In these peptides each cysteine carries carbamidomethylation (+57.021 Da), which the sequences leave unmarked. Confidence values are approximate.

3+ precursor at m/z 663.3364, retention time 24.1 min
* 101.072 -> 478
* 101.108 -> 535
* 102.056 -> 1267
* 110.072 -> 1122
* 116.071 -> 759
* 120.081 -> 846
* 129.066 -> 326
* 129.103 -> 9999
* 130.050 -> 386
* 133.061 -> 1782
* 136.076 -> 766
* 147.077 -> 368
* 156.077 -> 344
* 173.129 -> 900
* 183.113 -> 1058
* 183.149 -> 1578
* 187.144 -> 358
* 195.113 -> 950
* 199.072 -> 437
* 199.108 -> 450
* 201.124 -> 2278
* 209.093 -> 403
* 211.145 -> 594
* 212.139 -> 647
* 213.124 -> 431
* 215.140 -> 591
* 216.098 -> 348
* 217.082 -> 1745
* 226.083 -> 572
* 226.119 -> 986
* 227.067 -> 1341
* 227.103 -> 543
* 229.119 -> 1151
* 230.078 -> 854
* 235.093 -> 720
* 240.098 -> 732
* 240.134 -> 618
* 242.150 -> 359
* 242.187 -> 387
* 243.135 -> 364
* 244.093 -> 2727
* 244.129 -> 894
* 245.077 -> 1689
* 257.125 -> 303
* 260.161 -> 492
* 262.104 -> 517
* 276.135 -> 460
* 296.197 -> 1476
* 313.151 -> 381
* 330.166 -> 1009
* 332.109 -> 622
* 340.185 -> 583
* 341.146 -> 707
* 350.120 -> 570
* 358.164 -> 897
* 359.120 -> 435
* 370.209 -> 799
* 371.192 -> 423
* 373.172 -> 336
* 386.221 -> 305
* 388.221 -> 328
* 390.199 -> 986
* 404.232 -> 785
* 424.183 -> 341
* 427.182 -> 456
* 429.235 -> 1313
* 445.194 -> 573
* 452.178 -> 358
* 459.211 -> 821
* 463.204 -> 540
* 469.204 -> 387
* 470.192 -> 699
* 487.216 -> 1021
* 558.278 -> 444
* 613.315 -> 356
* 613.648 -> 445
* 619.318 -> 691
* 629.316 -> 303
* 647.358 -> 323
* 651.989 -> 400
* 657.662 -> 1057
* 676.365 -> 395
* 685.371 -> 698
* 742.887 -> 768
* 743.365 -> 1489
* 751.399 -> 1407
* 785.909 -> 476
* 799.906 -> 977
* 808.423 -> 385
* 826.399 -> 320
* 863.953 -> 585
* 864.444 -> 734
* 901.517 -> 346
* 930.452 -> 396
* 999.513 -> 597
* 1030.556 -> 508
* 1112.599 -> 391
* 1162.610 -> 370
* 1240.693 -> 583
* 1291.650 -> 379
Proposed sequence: KDNEPIETSSRVEIKEN
Probability correct: 99%
Molecular formula: C82H138N24O33
Calculated monoisotopic mass: 1986.9858 Da
Precursor mass error: +0.8 ppm
Matched intensity: 30%
Cleavages seen: 9 of 16
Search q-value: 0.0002
Assigned peaks: {"133.061": "y(1)", "262.104": "y(2)", "390.199": "y(3)", "1162.610": "y(10)", "1291.650": "y(11)", "751.399": "y(13)++", "930.452": "y(16)++", "244.129": "b(2)", "487.216": "b(4)", "826.399": "b(7)", "743.365": "b(13)++", "799.906": "b(14)++", "863.953": "b(15)++", "244.093": "y(2)-H2O", "245.077": "y(2)-NH3", "373.172": "y(3)-NH3", "742.887": "y(13)-NH3++", "226.119": "b(2)-H2O", "227.103": "b(2)-NH3", "341.146": "b(3)-NH3", "469.204": "b(4)-H2O", "470.192": "b(4)-NH3", "101.108": "a(1)", "657.662": "precursor-NH3+++", "340.185": "internal EPI", "359.120": "internal DNE", "102.056": "Imm-E"}

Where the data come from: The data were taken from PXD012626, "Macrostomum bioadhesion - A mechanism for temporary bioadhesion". Organism: Macrostomum lignano. Experimental condition: strain: DV1; material: tail tissue; extract: deglycosylated. Proteins were proteolysed with Lys-N. Instrument: Q Exactive; fragmentation: HCD.